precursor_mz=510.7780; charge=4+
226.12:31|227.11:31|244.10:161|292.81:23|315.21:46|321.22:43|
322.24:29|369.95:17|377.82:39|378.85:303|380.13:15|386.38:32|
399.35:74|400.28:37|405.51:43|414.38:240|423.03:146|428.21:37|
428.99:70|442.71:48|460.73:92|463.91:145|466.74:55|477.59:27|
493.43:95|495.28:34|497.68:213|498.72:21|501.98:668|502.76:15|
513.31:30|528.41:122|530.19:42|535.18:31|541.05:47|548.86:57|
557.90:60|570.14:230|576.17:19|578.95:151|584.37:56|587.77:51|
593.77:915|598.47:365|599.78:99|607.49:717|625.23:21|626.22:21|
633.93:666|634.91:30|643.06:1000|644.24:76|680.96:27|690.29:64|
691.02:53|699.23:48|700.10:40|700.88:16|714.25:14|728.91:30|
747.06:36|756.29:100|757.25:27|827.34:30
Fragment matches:
244.10 → b2+
315.21 → b3+
378.85 → b7++
414.38 → b8++
463.91 → y7++
493.43 → b10++
528.41 → y8++
530.19 → b5+
578.95 → y9++
593.77 → b12++
598.47 → y10-H2O++
599.78 → y16+++
607.49 → y10++
625.23 → b6-H2O+
633.93 → y11-H2O++
643.06 → y11++ or b6+
756.29 → b7+
757.25 → b7+ isotope
827.34 → b8+
Leading candidate: DQASQLLAGTEATLGHAK[+229.1629]
Confidence: 0.99
Competing matches: none close
Elemental formula: C84[13C]4H147N24[15N]O30
Intensity explained: 65%
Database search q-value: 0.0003
Species: Homo sapiens
Precursor neutral mass: 2039.083 Da
Residues the ladder does not order: D1-Q2, S4-Q5, T13-K18

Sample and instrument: Biological source: Homo sapiens. Digestion was done with trypsin. Which instrument and fragmentation? Orbitrap Fusion and CID. Fragments were measured at unit resolution, so match them within 0.5 m/z.